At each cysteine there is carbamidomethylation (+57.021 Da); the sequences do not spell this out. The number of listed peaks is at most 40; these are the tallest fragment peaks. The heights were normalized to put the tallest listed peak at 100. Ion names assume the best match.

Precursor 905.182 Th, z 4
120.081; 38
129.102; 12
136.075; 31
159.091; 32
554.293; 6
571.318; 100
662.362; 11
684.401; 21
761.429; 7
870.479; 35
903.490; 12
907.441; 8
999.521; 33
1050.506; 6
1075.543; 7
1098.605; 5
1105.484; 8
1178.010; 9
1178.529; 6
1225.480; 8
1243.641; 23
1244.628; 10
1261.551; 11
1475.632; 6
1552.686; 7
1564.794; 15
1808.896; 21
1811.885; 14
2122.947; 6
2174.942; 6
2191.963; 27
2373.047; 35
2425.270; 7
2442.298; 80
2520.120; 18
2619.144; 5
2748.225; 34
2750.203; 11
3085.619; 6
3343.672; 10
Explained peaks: y_5 (571.318); y_6 (684.401); y_7 (870.479); y_8 (999.521); b_10 (1225.480); b_18 (2122.947); b_19 2+ (1105.484); b_20 (2373.047); b_21 (2520.120); b_22 (2619.144); b_23 (2748.225); y_1-H2O (129.102); y_5-NH3 (554.293); y_13-H2O (1564.794); b_19-H2O (2191.963); b_20-H2O 2+ (1178.010); F immonium (120.081); Y immonium (136.075); W immonium (159.091)
Putative peptide: MSMKEVDEQM[Oxidation]LNVQNKNSSYFVEWIPNNVK
Conf.: 40%
Runners-up: MSM[Oxidation]KEVDEQMLNVQNKNSSYFVEWIPNNVK 35%; M[Oxidation]SMKEVDEQMLNVQNKNSSYFVEWIPNNVK 15%
Measured neutral mass: 3616.699 Da

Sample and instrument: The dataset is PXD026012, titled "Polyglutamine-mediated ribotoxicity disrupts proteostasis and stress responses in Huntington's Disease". The study's record names Homo sapiens and Mus musculus. Conditions of this sample: method: HCD, Orbitrap MS/MS peak list (MaxQuant). Peptides were generated by digestion with trypsin. Multiply charged fragments may be listed at their singly charged m/z, since the data were charge-deconvoluted.